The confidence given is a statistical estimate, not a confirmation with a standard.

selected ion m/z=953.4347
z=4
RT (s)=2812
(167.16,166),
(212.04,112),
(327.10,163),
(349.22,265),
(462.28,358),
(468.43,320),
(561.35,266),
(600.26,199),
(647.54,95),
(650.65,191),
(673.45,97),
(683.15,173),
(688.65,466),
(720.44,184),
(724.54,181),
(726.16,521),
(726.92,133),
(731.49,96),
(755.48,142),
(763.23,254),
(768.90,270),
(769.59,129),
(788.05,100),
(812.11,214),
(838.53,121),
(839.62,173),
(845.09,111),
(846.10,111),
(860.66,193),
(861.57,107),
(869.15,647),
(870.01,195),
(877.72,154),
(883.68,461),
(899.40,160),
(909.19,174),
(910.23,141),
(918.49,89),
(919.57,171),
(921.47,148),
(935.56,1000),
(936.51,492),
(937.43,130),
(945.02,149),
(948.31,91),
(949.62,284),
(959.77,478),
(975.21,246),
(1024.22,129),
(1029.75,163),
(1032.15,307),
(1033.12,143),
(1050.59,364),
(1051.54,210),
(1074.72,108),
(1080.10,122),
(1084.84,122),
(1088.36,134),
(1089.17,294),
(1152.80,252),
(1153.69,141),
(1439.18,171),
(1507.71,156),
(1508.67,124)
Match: H(cam)GGYQPSDEHKTDLNPDNLQGGDDLDPNYVLSSR
Confidence: 45%
Alternative assignments: (cam)-HGGYQPSDEHKTDLNPDNLQGGDDLDPNYVLSSR, 15%
The site of the modification is ambiguous.
Measured neutral mass: 3809.710 Da
Marked peaks (first sequence): a_1 167.16 | y_3 349.22 | y_4 462.28 | y_8++ 468.43 | y_5 561.35 | b_5 600.26 | b_11++ 647.54 | b_17+++ 650.65 | b_18+++ 688.65 | y_6 724.54 | b_19+++ or y_13++ 726.16 | b_13++ 755.48 | b_20+++ 768.90 | b_21+++ 788.05 | b_14++ 812.11 | y_7 838.53 | b_23+++ 845.09 | b_15++ 869.15 | b_24+++ 883.68 | b_8 899.40 | y_8-NH3 918.49 | y_8 935.56 | y_8 13C 936.51 | b_26+++ 959.77 | b_17++ 975.21 | b_18++ 1032.15 | y_9 1050.59 | y_9 13C 1051.54 | b_19++ 1088.36 | b_20++ 1152.80 | y_14 1507.71 | y_14 13C 1508.67

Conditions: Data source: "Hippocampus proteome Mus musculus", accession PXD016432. The sample was sourced from Mus musculus. Proteins were proteolysed with trypsin. Instrument and fragmentation method: Orbitrap Fusion ETD, HCD. Fragment tolerance: 0.5 m/z.